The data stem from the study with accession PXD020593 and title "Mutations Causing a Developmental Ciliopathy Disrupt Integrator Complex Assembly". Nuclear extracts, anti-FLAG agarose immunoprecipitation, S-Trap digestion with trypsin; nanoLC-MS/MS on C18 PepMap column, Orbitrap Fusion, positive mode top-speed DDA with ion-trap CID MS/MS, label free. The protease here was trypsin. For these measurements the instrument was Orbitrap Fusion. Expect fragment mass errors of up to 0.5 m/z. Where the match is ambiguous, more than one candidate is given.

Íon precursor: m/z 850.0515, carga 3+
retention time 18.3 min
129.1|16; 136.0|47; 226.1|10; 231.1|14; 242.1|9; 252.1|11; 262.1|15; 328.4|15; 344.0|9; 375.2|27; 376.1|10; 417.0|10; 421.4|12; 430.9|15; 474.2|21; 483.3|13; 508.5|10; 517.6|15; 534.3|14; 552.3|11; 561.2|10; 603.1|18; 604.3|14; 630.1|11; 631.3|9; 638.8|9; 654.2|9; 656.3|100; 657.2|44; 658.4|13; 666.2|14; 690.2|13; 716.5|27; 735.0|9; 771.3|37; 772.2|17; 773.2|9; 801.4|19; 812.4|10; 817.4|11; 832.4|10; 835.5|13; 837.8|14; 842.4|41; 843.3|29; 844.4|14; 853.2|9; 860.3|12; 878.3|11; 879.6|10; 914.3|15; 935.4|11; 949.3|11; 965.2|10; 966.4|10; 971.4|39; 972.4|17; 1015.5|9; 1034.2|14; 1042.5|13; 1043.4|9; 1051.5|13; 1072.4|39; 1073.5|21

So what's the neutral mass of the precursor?
Take the m/z, subtract 1.00728, multiply what remains by 3, and you get 2547.133 Da.

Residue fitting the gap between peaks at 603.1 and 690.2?
The spacing comes out at 87.1. That corresponds to serine (S), residue mass 87.0.

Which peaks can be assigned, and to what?
y2: 262.1
y3: 375.2
y6: 656.3
y7: 771.3
y8: 842.4
y9: 971.4
y10: 1072.4
b2: 252.1
b5: 603.1
b6: 690.2
b8: 878.3
b9: 965.2
b9^2: 483.3
imm Y: 136.0
y7 iso1: 772.2
y8 iso1: 843.3
y9 iso1: 972.4
y10 iso1: 1073.5

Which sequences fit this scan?
HNSYTSSTSSSSSYTEADPAILSR
Confidence in the match: near certain, 99%
Competing matches: none in contention

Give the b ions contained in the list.
b2, b5, b6, b8 and b9.